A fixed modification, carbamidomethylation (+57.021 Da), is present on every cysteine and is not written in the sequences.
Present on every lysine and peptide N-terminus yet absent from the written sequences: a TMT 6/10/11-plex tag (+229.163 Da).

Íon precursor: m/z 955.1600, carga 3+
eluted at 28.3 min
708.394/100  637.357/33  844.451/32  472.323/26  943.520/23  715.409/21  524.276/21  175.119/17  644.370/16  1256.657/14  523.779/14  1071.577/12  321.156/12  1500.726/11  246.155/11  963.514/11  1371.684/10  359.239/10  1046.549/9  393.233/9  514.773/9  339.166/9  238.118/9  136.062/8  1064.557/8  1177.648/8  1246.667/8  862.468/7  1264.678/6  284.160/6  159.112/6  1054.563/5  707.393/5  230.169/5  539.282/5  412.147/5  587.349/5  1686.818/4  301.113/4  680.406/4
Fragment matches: [(175.119, "y1"), (230.169, "cleaved tag"), (246.155, "y2"), (301.113, "int(DGQ)"), (359.239, "y3"), (393.233, "b1"), (472.323, "y4"), (524.276, "b2"), (587.349, "y5"), (637.357, "b3"), (644.370, "y6"), (708.394, "b4"), (715.409, "y7"), (844.451, "y8"), (862.468, "b6"), (943.520, "y9"), (963.514, "b7"), (1046.549, "b8-H2O"), (1064.557, "b8"), (1071.577, "y10"), (1177.648, "b9"), (1246.667, "b10-H2O"), (1256.657, "y12"), (1264.678, "b10"), (1371.684, "y13"), (1500.726, "y14"), (1686.818, "y16")]
What it could be:
1. YMLAPGTTLSVEDGQQVEAGDILAR (99%)
Formula: C121[13C]4H204N31[15N]O42S
Precursor error: -1.9 ppm
Explained intensity: 82%
Backbone bonds with an ion: 22 of 24
Organism: Qipengyuania flava
Neutral mass: 2862.458 Da
Residues whose order the peaks leave open: P5-G6, G14-Q15

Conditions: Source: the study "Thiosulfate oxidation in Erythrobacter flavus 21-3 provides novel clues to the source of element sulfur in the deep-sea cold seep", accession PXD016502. The specimen is from Qipengyuania flava. Proteins were digested with trypsin. Precursors were fragmented using HCD; instrument: Q Exactive Plus.